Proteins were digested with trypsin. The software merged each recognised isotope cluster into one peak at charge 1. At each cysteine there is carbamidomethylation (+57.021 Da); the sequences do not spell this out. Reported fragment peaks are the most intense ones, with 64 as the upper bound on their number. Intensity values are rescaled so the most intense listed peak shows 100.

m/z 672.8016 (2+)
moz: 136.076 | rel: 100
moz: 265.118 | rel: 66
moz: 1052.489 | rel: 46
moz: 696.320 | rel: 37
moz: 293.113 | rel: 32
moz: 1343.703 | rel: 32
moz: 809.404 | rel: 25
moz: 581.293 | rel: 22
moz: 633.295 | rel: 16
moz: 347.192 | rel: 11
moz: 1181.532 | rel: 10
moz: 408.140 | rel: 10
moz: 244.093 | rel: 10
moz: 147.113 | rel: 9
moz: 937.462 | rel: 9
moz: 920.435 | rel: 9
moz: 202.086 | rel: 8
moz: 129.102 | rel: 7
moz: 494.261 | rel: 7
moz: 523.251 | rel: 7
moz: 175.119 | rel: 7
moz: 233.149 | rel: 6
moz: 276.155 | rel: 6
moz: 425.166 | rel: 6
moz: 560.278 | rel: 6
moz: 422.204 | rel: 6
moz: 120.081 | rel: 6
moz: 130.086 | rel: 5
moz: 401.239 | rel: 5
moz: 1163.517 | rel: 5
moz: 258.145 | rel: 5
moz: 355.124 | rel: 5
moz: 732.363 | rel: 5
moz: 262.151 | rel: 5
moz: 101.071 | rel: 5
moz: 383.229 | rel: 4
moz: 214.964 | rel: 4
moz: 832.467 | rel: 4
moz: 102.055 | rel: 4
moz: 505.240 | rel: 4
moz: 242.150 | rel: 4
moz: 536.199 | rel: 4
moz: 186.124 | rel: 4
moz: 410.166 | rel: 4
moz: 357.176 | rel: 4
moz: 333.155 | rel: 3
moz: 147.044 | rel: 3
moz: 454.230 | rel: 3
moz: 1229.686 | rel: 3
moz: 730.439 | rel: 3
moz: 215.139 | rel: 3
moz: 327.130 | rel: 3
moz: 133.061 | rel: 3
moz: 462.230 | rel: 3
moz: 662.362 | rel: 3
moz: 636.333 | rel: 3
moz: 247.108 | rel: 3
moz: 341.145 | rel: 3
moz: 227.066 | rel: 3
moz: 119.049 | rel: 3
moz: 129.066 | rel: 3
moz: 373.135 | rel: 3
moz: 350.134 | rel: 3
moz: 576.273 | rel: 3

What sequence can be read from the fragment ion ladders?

Taking the precursor at m/z 672.8016 with its charge of 2+, we get a neutral mass of 1343.589 Da.

y series, reading in from the C-terminus, initial value water plus a proton (19.018):
y1 147.113: +128.095 = K
y2 276.155: +129.042 = E
y3 347.192: +71.037 = A
y4 494.261: +147.069 = F
y5 581.293: +87.032 = S
y6 696.320: +115.027 = D
y7 809.404: +113.084 = L/I
y8 937.462: +128.058 = Q
y9 1052.489: +115.027 = D
y10 1181.532: +129.043 = E
Gap from the last y ion to MH+: 163.06 = Y

b ions, from the N-terminus, starting at a proton (1.007):
b2 293.113: +292.106 = possibly E + Y (order not shown)
b3 408.140: +115.027 = D
b4 536.199: +128.059 = Q

Calculated mass 1343.588 Da; matched peptide YEDQIDSFAEK. The mass differences alone cannot distinguish L from I.

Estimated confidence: confident
Ions assigned: 136.08: Imm-Y, 265.12: a2, 1052.49: y9, 696.32: y6, 293.11: b2, 809.40: y7, 581.29: y5, 347.19: y3, 1181.53: y10, 408.14: b3, 244.09: internal DQ, 147.11: y1, 937.46: y8, 920.44: y8-NH3, 129.10: y1-H2O, 494.26: y4, 276.16: y2, 120.08: Imm-F, 130.09: y1-NH3, 1163.52: y10-H2O, 258.15: y2-H2O, 355.12: internal EDQ-H2O, 101.07: Imm-Q, 102.06: Imm-E, 242.15: internal QI, 536.20: b4, 357.18: internal DQI, 373.14: internal EDQ, 350.13: internal DSF